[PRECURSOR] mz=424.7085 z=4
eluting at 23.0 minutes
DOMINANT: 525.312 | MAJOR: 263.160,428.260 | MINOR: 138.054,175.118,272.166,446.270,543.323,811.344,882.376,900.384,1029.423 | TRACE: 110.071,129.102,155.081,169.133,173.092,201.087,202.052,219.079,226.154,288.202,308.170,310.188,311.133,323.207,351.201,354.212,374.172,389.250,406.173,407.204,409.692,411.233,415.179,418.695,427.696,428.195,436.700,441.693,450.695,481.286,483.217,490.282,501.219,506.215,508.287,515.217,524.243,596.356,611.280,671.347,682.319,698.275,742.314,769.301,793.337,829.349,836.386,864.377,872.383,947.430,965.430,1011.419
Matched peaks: none
Best hit: no confident match
Observed mass: 1694.805 Da

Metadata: The sample was prepared from Homo sapiens. Sample details: strain: HEK293T; material: cells; treatment: bait: NME4. Peptides were generated by digestion with trypsin. MS2 spectra: HCD, acquired on Q Exactive HF.